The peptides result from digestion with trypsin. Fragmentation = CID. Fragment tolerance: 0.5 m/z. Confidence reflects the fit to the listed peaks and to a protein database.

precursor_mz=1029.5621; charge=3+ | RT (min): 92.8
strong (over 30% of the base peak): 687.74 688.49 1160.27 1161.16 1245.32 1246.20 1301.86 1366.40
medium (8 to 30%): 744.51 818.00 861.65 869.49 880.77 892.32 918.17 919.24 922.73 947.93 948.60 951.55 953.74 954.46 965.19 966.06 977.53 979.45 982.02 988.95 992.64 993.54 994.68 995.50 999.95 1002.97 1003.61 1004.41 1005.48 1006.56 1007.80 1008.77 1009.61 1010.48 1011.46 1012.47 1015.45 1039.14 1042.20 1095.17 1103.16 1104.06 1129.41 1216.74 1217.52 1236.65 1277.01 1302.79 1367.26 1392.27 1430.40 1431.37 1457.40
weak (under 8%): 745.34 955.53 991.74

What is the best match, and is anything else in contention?
NLQELGLNQNQLSFLPANLFSSLRELK
Est. probability: 99%

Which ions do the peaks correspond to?
ion	m/z
y(13)^2+	744.51
y(14)^2+	818.00
y(15)^2+	861.65
y(16)^2+	918.17
y(8)	979.45
y(17)^2+	982.02
y(26)^3+	991.74
y(18)^2+	1039.14
y(19)^2+	1103.16
y(20)^2+	1160.27
y(21)^2+	1216.74
y(22)^2+	1245.32
y(23)^2+	1301.86
y(24)^2+	1366.40
y(25)^2+	1430.40

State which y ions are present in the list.
y8, y13, y14, y15, y16, y17, y18, y19, y20, y21, y22, y23, y24, y25 and y26.

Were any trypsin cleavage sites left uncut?
1 missed, following R24.

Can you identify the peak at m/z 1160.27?
m/z 1160.27 = y(20)^2+; the last 20 residues (NQNQLSFLPANLFSSLRELK), charge 2+.